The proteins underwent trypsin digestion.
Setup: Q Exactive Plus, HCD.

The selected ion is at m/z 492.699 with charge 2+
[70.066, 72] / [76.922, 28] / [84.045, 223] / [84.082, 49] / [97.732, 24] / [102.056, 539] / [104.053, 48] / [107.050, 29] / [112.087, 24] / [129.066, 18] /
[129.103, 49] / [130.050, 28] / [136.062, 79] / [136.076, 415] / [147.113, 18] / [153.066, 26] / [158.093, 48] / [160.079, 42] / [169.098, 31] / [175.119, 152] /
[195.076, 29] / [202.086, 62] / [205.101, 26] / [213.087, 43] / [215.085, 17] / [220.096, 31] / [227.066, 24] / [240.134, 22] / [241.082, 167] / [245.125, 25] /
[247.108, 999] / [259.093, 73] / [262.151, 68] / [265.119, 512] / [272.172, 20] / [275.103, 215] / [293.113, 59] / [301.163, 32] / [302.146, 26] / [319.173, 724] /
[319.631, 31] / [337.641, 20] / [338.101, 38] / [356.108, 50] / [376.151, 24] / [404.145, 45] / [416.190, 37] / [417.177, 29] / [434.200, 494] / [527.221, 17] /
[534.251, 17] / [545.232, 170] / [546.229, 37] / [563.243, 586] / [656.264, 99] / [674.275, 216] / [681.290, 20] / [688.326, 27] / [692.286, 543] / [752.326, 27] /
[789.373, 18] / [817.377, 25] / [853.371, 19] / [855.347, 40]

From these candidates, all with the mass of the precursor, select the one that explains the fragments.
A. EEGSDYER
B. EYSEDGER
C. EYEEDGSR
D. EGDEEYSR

Option C. The number of matched b and y ions is 3 for A, 4 for B, 8 for C and 3 for D.

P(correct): 0.99
What each peak is:
m/z 84.05: Imm-E-H2O
m/z 102.06: a1
m/z 112.09: Imm-R-NH3
m/z 136.08: Imm-Y
m/z 158.09: y1-NH3
m/z 175.12: y1
m/z 241.08: int EE-H2O
m/z 245.13: y2-NH3
m/z 259.09: int EE
m/z 262.15: y2
m/z 265.12: a2
m/z 275.10: b2-H2O
m/z 293.11: b2
m/z 301.16: y3-H2O
m/z 302.15: y3-NH3
m/z 319.17: y3
m/z 337.64: y6-H2O++
m/z 404.15: b3-H2O
m/z 416.19: y4-H2O
m/z 417.18: y4-NH3
m/z 434.20: y4
m/z 545.23: y5-H2O
m/z 563.24: y5
m/z 674.28: y6-H2O
m/z 692.29: y6
m/z 855.35: y7